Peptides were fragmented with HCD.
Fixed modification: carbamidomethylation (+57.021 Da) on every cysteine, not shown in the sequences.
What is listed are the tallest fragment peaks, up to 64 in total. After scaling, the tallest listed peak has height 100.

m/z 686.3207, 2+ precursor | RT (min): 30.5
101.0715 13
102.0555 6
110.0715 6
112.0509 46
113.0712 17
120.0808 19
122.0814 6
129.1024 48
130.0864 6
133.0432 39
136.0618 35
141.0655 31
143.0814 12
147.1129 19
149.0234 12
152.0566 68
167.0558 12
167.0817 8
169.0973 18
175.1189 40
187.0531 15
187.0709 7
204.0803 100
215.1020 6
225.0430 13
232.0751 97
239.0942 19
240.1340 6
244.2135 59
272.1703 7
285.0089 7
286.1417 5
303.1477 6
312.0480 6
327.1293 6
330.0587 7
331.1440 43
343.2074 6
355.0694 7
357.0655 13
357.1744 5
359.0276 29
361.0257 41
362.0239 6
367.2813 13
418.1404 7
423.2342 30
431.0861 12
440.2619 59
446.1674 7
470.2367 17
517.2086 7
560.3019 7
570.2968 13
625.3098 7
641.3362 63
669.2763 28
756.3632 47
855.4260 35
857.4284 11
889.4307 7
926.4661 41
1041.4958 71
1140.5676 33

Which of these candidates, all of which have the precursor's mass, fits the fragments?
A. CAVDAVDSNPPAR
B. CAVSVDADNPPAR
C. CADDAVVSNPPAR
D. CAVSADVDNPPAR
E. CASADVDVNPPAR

Result: A, CAVDAVDSNPPAR.

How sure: very strong
Peak assignments:
y1: 175.1189
y3: 343.2074
y4: 440.2619
y6: 641.3362
y7: 756.3632
y8: 855.4260
y9: 926.4661
y10: 1041.4958
y11: 1140.5676
b2: 232.0751
b3: 331.1440
b4: 446.1674
b5: 517.2086
y4-17: 423.2342
a1: 133.0432
a2: 204.0803
a3: 303.1477
internal PA: 169.0973
internal DA: 187.0709
internal VD: 215.1020
internal AVD: 286.1417
internal AVDA: 357.1744